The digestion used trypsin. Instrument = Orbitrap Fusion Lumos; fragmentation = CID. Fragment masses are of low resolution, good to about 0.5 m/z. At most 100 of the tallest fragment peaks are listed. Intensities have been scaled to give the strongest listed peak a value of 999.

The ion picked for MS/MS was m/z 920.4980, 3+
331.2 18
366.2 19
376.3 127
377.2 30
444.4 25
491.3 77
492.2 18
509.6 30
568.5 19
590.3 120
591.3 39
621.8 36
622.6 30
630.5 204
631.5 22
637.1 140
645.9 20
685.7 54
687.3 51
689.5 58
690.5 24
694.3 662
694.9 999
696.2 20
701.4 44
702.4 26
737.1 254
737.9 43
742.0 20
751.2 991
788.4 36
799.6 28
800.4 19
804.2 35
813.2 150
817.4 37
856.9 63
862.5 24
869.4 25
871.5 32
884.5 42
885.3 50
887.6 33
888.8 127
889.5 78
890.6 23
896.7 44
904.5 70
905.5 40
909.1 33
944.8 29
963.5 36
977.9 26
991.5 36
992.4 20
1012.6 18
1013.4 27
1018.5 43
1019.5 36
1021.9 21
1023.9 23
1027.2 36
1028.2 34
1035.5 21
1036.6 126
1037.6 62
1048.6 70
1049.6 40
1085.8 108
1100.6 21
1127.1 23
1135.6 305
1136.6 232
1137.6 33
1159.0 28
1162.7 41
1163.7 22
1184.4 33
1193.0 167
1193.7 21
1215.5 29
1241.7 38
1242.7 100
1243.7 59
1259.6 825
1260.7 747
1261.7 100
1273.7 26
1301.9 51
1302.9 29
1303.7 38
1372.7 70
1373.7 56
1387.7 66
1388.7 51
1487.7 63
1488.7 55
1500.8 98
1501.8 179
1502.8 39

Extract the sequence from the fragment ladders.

In neutral form, the 3+ precursor at m/z 920.4980 has a mass of 2758.472 Da.

y series, read from the C-terminus, starting from water plus a proton (19.018):
y1 376.3: +357.3 = K(+229.16)
y2 491.3: +115.0 = D
y3 590.3: +99.0 = V
y4 689.5: +99.2 = V
y5 817.4: +127.9 = Q
y6 904.5: +87.1 = S
y7 991.5: +87.0 = S
y8 1048.6: +57.1 = G
y9 1162.7: +114.1 = N
y10 1259.6: +96.9 = P
y11 1372.7: +113.1 = L/I
y12 1487.7: +115.0 = D
From the final y ion to the whole peptide (MH+): 1271.8 = a gap (residues unknown)

In the b series, reading runs from the N-terminus and begins at a proton (1.007):
b1 331.2: +330.2 = T with the terminal +229.16
b2 444.4: +113.2 = L/I
b4 701.4: +257.0 = a gap that may be A + W, or C(+57.02) + P, or E + Q, or R + T (this step gives no order)
b5 788.4: +87.0 = S
b6 889.5: +101.1 = T
b7 1036.6: +147.1 = F
b8 1135.6: +99.0 = V
b10 1387.7: +252.1 = a gap that may be D + H (this step gives no order)
b11 1500.8: +113.1 = L/I

Given the precursor mass, the b ion at 1135.6 and the y ion at 1487.7 break bonds that are 137.2 apart: H

So far the sequence reads (+229.16)-TL<257.0>STFVHDLPNGSSQVVDK(+229.16), with masses in place of the unread parts. L = Leu or Ile.

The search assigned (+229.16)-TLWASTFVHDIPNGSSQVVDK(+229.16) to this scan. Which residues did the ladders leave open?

WA weighs 257.116, for the gap of 257.0.
Its calculated mass is 2758.470 Da, and the precursor gives 2758.472.

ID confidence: very strong
Assigned peaks:
331.2 → b1
376.3 → y1
377.2 → y1 13C
444.4 → b2
491.3 → y2
492.2 → y2 13C
590.3 → y3
591.3 → y3 13C
630.5 → y10++ or b3
637.1 → b9++
689.5 → y4
690.5 → y4 13C
694.3 → b10++
701.4 → b4
702.4 → b4 13C
751.2 → b11++
788.4 → b5
813.2 → y13++
817.4 → y5
862.5 → y14++
871.5 → b6-H2O
889.5 → b6
890.6 → b6 13C
904.5 → y6
905.5 → y6 13C
991.5 → y7
992.4 → y7 13C
1036.6 → b7
1037.6 → b7 13C
1048.6 → y8
1049.6 → y8 13C
1085.8 → b18++
1135.6 → b8
1136.6 → b8 13C
1162.7 → y9
1163.7 → y9 13C
1193.0 → b20++
1241.7 → y10-H2O
1242.7 → y10-NH3
1243.7 → y10-NH3 13C
1259.6 → y10
1260.7 → y10 13C
1372.7 → y11
1373.7 → y11 13C
1387.7 → b10
1388.7 → b10 13C
1487.7 → y12
1488.7 → y12 13C
1500.8 → b11